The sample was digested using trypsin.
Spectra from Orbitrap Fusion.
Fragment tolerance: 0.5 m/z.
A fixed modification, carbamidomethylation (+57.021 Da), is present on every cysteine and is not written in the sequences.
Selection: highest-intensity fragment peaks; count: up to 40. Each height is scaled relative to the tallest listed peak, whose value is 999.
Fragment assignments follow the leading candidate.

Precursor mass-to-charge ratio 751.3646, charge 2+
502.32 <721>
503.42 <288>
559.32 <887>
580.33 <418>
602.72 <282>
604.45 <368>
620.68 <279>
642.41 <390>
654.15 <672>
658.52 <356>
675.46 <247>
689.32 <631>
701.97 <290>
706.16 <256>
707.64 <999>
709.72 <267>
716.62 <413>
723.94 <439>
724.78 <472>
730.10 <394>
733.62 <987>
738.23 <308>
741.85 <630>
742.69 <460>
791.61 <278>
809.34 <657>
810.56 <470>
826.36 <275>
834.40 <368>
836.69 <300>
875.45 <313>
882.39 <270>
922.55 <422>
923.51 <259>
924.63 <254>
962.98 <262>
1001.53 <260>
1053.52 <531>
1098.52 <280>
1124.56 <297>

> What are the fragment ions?
ion	m/z
y4	502.32
y4 isotope	503.42
y5	559.32
b5	580.33
b6-18	675.46
y7	809.34
y8	922.55
y8 isotope	923.51
y9	1053.52
y10	1124.56

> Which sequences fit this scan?
1) YTIAMLSYGPEEK, 99%

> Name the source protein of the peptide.
lactoylglutathione lyase (KP509_11G053000, A0A8T2TPW3), residues 97 to 109.

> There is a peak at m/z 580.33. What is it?
At m/z 580.33 the ion is b5, which denotes the first 5 residues (YTIAM), charge 1+.